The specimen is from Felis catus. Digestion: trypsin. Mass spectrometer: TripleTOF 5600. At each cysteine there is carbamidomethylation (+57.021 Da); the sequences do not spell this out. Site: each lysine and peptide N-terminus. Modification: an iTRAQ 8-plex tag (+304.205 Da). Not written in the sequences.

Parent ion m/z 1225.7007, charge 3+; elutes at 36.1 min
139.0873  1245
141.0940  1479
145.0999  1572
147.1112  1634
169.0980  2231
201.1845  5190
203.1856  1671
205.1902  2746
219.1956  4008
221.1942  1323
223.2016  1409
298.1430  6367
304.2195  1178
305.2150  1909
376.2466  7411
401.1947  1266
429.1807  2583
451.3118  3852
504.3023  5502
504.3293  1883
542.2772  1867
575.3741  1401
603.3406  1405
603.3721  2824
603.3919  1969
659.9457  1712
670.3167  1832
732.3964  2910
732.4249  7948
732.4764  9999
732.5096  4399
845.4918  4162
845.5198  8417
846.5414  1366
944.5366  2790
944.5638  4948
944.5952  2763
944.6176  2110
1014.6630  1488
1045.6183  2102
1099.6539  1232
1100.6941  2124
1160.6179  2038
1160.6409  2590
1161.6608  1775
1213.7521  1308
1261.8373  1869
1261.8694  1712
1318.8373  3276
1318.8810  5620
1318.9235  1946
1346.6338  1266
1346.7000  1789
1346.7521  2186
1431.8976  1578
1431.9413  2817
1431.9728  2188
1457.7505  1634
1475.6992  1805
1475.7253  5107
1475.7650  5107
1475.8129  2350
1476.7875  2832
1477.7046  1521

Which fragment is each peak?
  376.2466 b1
  429.1807 int PAEM
  451.3118 y1
  504.3023 b2
  575.3741 a3
  603.3721 b3
  659.9457 y7 2+
  670.3167 int PAEMIQ
  732.4249 b4
  732.4764 y4
  845.4918 b5
  944.5638 b6
  1045.6183 b7
  1160.6409 b8
  1261.8373 y6
  1318.8810 y7
  1346.7000 b10
  1431.9413 y8
  1457.7505 b11-H2O
  1475.7650 b11

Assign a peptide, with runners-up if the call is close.
AQVEIVTDGEEPAEMIQVLGPKPALK [very strong, 99%]

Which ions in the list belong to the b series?
b1, b2, b3, b4, b5, b6, b7, b8, b10 and b11.

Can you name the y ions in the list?
y1, y4, y6, y7 and y8.

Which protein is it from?
Gelsolin-like domain-containing protein (CAPG, A0ABI7W0S4), residues 236 to 261.

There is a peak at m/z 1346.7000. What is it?
The ion b10 accounts for m/z 1346.7000: the first 10 residues (AQVEIVTDGE), charge 1+.